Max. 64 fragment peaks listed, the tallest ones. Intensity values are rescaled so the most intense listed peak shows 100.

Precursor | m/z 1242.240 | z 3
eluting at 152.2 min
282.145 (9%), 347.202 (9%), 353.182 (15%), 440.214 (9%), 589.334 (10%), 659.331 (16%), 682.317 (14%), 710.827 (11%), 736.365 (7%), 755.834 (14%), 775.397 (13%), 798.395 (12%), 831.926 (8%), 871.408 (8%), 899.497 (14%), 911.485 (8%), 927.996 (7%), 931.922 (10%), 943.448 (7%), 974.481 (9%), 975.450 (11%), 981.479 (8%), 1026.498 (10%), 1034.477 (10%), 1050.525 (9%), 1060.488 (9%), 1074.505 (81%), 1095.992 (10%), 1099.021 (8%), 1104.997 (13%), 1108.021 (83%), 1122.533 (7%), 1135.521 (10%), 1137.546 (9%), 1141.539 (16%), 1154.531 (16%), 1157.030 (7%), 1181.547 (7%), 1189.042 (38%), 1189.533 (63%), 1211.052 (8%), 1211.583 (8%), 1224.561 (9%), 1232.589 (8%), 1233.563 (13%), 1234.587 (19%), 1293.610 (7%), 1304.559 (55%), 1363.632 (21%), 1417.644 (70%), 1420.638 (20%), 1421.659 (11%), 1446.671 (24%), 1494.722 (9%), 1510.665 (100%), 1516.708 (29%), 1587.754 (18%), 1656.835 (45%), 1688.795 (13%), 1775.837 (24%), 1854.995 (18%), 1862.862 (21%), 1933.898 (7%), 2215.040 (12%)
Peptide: M[Oxidation]QNLRPDYTVEM[Dioxidation]PPAASSTAVLDDPSDADLEATR
Reliability: 0.85
Elemental formula: C154H246N42O61S2; Calculated monoisotopic mass: 3723.6880 Da; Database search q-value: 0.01; Precursor neutral mass: 3723.698 Da; Residues whose order the peaks leave open: M1-R5, P6-D7, M12-A15, P25-D27, A28-D29, L30-E31, A32-R34
Marked peaks: y3 = 347.202; y5 = 589.334; b5 = 659.331; b11^2 = 682.317; y7 = 775.397; b7 = 871.408; b16^2 = 931.922; b17^2 = 975.450; b8 = 1034.477; b19-18^2 = 1060.488; y10 = 1074.505; b20-18^2 = 1095.992; b20^2 = 1104.997; b9 = 1135.521; b21^2 = 1154.531; y23^2 = 1181.547; y11 = 1189.533; b10 = 1234.587; y12 = 1304.559; b11 = 1363.632; y13 = 1417.644; y14 = 1516.708; y15 = 1587.754; y16 = 1688.795; y17 = 1775.837; b16 = 1862.862; y19 = 1933.898

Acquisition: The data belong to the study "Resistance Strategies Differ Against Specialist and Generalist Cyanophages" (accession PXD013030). The sample: organism: Synechococcus; treatment: cyanophage infection. Enzymatic digestion was performed using trypsin. Mass spectrometer: Q Exactive. Fragmentation method: HCD.